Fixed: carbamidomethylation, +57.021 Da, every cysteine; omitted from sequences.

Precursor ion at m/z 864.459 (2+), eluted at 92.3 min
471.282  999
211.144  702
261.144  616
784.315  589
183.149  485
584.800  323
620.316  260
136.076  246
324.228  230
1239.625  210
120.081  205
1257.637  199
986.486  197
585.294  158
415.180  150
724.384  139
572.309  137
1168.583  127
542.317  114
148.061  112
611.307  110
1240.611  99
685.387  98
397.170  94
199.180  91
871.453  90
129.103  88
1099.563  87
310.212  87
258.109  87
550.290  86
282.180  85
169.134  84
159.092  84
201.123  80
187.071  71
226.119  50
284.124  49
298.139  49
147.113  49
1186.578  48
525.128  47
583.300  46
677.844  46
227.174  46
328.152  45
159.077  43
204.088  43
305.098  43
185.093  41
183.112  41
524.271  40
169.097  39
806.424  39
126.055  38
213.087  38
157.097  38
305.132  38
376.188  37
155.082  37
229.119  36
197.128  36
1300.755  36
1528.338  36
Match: SPTEPVLFDLSAPLLE
P(correct): 99%
Modifications: none | Elemental formula: C80H126N16O26 | Calculated monoisotopic mass: 1726.9029 Da | Share of listed intensity explained: 67%
Interpreted peaks: F immonium 120.081, y1 148.061, a2 157.097, int. SA 159.077, int. AP 169.097, int. PV-CO 169.134, int. LS-H2O 183.112, int. PL-CO 183.149, b2 185.093, int. PV 197.128, int. LL-CO 199.180, int. LS 201.123, int. PL 211.144, int. LL 227.174, int. DL 229.119, y2 261.144, int. APL 282.180, int. PVL 310.212, int. PLL 324.228, int. PTE 328.152, int. LFD 376.188, b4-H2O 397.170, b4 415.180, y4 471.282, int. PTEPV 524.271, y5 542.317, int. PVLFD 572.309, b6 611.307, b7 724.384, b8 871.453, b9 986.486, b10 1099.563, b11-H2O 1168.583, b11 1186.578, b12-H2O 1239.625, b12 1257.637

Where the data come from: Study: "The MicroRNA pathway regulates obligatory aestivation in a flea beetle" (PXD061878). Organism: Psylliodes chrysocephalus. Sample conditions: material: whole body, adult females (pool of 4). Enzymatic digestion was performed using trypsin. The spectra come from Q Exactive, and fragmentation was by HCD.